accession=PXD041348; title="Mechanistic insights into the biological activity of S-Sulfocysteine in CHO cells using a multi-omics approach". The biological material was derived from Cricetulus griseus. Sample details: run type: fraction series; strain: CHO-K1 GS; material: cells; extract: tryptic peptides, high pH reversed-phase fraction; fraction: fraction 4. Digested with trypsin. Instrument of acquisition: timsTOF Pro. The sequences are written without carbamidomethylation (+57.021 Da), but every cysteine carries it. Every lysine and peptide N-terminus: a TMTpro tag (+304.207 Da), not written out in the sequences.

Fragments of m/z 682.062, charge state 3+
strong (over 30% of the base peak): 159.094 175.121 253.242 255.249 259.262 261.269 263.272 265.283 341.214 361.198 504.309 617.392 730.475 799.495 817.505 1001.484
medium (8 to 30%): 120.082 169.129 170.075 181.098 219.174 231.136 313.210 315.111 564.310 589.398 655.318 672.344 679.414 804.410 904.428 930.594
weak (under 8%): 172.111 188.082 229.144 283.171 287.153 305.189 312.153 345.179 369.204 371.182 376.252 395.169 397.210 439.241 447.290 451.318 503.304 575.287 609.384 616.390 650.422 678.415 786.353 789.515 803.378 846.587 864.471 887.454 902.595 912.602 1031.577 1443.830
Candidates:
#1 AAGLLSLLPTMPVDWR - confident
Elemental formula: C88[13C]7H155N21[15N]2O24S; Calculated mass: 2043.1512 Da; Intensity explained: 43%; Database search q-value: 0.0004; Protein: Wolframin (Wfs1, G3GWD5); Residues: 465-480; Species: Cricetulus griseus; Measured neutral mass: 2043.164 Da; Cleavage: one end was not made by the enzyme; Residues whose order the peaks leave open: V13-D14
Marked peaks: {"Imm-W": 159.094, "y1": 175.121, "internal PVD": 312.153, "y2": 361.198, "b1": 376.252, "b2": 447.290, "b3": 504.309, "y4": 575.287, "a4": 589.398, "b4": 617.392, "y5-NH3": 655.318, "y5": 672.344, "b5": 730.475, "y6-NH3": 786.353, "a6": 789.515, "b6-H2O": 799.495, "y6": 803.378, "b6": 817.505, "a7": 902.595, "y7": 904.428, "b7": 930.594, "y8": 1001.484}